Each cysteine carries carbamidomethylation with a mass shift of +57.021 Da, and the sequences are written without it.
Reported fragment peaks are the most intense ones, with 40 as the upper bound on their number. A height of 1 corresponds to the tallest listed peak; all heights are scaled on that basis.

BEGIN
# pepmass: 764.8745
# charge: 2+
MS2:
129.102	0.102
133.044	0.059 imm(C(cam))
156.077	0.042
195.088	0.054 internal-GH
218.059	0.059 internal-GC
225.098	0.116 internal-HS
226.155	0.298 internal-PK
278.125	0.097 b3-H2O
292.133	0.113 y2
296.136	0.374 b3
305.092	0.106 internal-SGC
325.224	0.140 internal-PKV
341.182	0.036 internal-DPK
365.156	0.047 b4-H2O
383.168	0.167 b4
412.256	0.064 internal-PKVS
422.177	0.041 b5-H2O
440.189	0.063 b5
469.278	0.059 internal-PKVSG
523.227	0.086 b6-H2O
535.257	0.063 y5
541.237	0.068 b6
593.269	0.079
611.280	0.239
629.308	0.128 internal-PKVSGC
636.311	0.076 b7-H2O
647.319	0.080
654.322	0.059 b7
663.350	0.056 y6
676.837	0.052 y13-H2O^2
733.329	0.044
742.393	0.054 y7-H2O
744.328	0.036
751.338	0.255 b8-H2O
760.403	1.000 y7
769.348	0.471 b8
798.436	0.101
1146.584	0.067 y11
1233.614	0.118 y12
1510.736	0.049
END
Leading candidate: TGHSGTLDPKVSGCL
Assignment confidence: 99%
Runners-up: none
Chemical formula: C63H105N19O23S | Share of listed intensity explained: 85% | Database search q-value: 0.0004 | Source protein: Putative H/ACA ribonucleoprotein complex subunit 4 (dkc-1, O17919) | Location: 106-120 | Protein's organism: Caenorhabditis elegans | Observed mass: 1527.734 Da | Termini: one end was not made by the enzyme

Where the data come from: This sample is of Caenorhabditis elegans origin. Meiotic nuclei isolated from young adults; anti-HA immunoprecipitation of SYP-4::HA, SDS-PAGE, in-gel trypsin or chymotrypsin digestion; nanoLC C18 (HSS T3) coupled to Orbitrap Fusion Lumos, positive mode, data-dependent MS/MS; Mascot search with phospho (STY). Sample details: strain: syp-4::ha(ie29); gfp::cosa-1(meIs8); genotype: HA-tagged SYP-4, GFP-tagged COSA-1; material: meiotic nuclei from germline; time: young adult (48 hours after L1); medium: peptone-enriched nematode growth medium with E. coli OP50; treatment: bait: anti-HA antibody (SYP-4::HA); extract: anti-HA immunoprecipitation, in-gel digestion. Protease: chymotrypsin.